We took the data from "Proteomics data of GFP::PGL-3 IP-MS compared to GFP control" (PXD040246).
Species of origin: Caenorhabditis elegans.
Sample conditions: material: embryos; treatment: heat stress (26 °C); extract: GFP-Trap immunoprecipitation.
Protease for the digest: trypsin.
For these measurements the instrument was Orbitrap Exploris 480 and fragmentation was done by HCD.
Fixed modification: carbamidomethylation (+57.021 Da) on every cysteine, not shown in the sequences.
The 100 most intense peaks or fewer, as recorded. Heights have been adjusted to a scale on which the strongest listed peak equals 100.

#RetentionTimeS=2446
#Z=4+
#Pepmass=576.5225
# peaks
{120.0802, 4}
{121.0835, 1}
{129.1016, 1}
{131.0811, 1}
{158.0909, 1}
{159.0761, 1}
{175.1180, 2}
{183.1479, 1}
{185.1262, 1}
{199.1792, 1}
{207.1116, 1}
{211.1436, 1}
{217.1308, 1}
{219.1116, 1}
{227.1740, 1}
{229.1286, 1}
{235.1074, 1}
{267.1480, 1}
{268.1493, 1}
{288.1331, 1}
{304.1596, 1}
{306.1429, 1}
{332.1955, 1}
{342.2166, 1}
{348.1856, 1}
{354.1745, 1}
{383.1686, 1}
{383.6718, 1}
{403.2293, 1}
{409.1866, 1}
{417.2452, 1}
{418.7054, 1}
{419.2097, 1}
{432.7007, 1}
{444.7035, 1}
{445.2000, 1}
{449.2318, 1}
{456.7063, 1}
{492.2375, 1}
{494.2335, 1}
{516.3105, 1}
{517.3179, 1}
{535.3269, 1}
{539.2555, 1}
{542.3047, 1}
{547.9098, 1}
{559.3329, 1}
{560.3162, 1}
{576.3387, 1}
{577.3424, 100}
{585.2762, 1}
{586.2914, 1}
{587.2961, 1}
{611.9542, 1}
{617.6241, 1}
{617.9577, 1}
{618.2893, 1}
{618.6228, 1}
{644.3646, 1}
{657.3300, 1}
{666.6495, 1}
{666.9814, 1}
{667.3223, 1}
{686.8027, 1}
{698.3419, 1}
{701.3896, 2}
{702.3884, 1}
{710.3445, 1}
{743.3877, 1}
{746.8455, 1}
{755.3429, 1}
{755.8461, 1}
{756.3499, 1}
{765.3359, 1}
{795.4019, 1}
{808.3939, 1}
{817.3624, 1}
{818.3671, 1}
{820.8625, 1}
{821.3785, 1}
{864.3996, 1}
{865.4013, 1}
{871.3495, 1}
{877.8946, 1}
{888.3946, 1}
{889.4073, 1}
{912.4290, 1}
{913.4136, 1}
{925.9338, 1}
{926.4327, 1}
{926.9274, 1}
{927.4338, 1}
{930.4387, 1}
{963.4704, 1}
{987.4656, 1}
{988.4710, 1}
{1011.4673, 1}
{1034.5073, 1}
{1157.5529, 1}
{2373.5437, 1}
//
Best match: ASFFPIMHGNDVVACAHTGSGK
How sure: 99%
Mods: only the fixed ones
Elemental formula: C100H151N29O30S2
Calculated monoisotopic mass: 2302.0623 Da
Precursor error: -0.6 ppm
Protein's organism: Caenorhabditis elegans
Order not fixed by the main ion series: A1-S2, H8-V12, G19-K22
Peak identities: 120.0802 (imm F); 121.0835 (imm F isotope); 129.1016 (y1-H2O); 131.0811 (a2); 159.0761 (b2); 288.1331 (b3-H2O); 306.1429 (b3); 348.1856 (y4); 383.1686 (internal HTGS); 409.1866 (y8^2); 444.7035 (y9^2); 449.2318 (y5); 494.2335 (y10^2); 585.2762 (y17^3); 586.2914 (y6); 587.2961 (y6 isotope); 617.6241 (y18^3); 617.9577 (y18^3 isotope); 618.2893 (y18^3 2nd isotope); 618.6228 (y18^3 3rd isotope); 657.3300 (y7); 666.6495 (y19^3); 666.9814 (y19^3 isotope); 755.3429 (y15^2); 755.8461 (y15^2 isotope); 756.3499 (y15^2 2nd isotope); 817.3624 (y8); 818.3671 (y8 isotope); 820.8625 (y16^2); 888.3946 (y9); 925.9338 (y18^2); 926.4327 (y18^2 isotope); 926.9274 (y18^2 2nd isotope); 927.4338 (y18^2 3rd isotope); 987.4656 (y10); 988.4710 (y10 isotope)